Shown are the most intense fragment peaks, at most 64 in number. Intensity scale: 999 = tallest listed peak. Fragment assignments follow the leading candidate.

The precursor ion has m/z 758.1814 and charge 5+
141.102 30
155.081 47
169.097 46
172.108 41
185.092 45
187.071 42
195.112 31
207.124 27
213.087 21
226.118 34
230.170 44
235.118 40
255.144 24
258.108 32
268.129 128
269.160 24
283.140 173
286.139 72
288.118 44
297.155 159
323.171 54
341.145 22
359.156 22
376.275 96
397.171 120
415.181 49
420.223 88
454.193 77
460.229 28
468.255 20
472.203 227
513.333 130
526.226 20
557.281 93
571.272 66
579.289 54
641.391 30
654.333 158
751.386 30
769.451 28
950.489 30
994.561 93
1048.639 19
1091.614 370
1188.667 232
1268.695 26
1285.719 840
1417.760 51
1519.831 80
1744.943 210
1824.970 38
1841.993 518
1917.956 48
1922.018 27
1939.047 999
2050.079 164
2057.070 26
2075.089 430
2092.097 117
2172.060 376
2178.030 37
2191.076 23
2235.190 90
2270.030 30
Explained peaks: 376.275 y_1 +K(tmt), 513.333 y_2 +H, 641.391 y_3 +Q, 769.451 y_4 +Q, 994.561 y_6 +PQ, 1091.614 y_7 +P, 1188.667 y_8 +P, 1285.719 y_9 +P, 1519.831 y_11 +PH, 1744.943 y_13 +PQ, 1841.993 y_14 +P, 1939.047 y_15 +P, 2235.190 y_18 +PAQ, 185.092 b_2 +(ac)-AA, 286.139 b_3 +T, 415.181 b_4 +E, 472.203 b_5 +G, 571.272 b_6 +V, 1268.695 y_9-NH3, 1824.970 y_14-NH3, 1922.018 y_15-NH3, 2050.079 y_16-NH3, 268.129 b_3-H2O, 397.171 b_4-H2O, 454.193 b_5-H2O, 141.102 internal-PA-CO, 155.081 internal-PG, 169.097 internal-PA, 187.071 internal-EG, 195.112 internal-PP, 207.124 internal-PH-CO, 226.118 internal-QP, 235.118 internal-PH, 258.108 internal-GEA, 283.140 internal-PGQ, 288.118 internal-TEG, 297.155 internal-QPA, 323.171 internal-QPP, 341.145 internal-GGEP, 359.156 internal-ATEG, 420.223 internal-QPPP, 460.229 internal-PQPH, 557.281 internal-PPQPH, 579.289 internal-PPQQQ, 654.333 internal-PPPQPH, 230.170 cleaved tag
Likeliest peptide: (ac)-AATEGVGEAAQGGEPGQPAQPPPQPHPPPPQQQHK(tmt)
How sure: very strong, 99%
Calculated monoisotopic mass: 3785.8713 Da | Matched intensity: 82% | Backbone bonds with an ion: 18 of 34 | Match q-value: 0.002 | Source protein: Protein farnesyltransferase/geranylgeranyltransferase type-1 subunit alpha (FNTA, P49354) | Location: 2-36 | Species: Homo sapiens | Measured neutral mass: 3785.871 Da | Order not shown by the fragments: A1-A2, G7-Q17, P18-Q20, P23-Q24, P25-H26, P30-Q31

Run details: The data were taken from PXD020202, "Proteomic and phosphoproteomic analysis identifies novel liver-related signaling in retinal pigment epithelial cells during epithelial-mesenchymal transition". Biological source: Homo sapiens. Enzymatic digestion was performed using trypsin. The data come from Q Exactive. Processing: isotope clusters collapsed and converted to charge 1; other peaks left as measured.